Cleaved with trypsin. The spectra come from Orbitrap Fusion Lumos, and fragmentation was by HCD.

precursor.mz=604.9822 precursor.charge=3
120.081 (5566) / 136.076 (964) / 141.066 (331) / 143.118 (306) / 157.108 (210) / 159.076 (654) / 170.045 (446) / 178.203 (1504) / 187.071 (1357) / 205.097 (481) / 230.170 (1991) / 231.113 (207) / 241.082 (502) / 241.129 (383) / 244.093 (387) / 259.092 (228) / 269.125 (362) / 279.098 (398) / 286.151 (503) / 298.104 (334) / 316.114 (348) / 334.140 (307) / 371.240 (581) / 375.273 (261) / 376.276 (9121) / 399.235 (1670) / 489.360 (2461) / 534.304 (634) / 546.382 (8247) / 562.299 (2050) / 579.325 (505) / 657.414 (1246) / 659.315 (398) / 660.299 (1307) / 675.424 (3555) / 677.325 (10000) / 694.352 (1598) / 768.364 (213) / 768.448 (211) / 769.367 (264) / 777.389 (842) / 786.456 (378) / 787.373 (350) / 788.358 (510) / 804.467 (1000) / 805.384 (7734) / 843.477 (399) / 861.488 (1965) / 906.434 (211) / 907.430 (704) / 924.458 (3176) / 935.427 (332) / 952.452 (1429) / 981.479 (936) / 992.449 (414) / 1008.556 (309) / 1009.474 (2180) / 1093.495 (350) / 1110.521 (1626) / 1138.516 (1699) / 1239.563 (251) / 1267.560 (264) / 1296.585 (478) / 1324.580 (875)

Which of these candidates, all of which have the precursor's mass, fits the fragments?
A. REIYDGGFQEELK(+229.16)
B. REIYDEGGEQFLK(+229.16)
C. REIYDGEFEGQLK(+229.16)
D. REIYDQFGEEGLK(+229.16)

D (REIYDQFGEEGLK(+229.16)). Matched b and y ions by option: 7 for A, 7 for B, 7 for C and 17 for D.

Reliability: 0.99
Peaks accounted for: 120.081 = F immonium; 136.076 = Y immonium; 159.076 = int(GE-CO); 187.071 = int(GE); 205.097 = int(FG); 230.170 = cleaved tag; 241.082 = int(EE-H2O); 244.093 = int(DQ); 259.092 = int(EE); 269.125 = b2-NH3; 279.098 = int(YD); 286.151 = b2; 298.104 = int(GEE-H2O); 316.114 = int(GEE); 334.140 = int(FGE); 371.240 = a3; 376.276 = y1; 399.235 = b3; 489.360 = y2; 534.304 = a4; 546.382 = y3; 562.299 = b4; 657.414 = y4-H2O; 659.315 = b5-H2O; 660.299 = b5-NH3; 675.424 = y4; 677.325 = b5; 777.389 = a6; 786.456 = y5-H2O; 787.373 = b6-H2O; 788.358 = b6-NH3; 804.467 = y5; 805.384 = b6; 843.477 = y6-H2O; 861.488 = y6; 924.458 = a7; 935.427 = b7-NH3; 952.452 = b7; 981.479 = a8; 992.449 = b8-NH3; 1008.556 = y7; 1009.474 = b8; 1110.521 = a9; 1138.516 = b9; 1239.563 = a10; 1267.560 = b10; 1296.585 = a11; 1324.580 = b11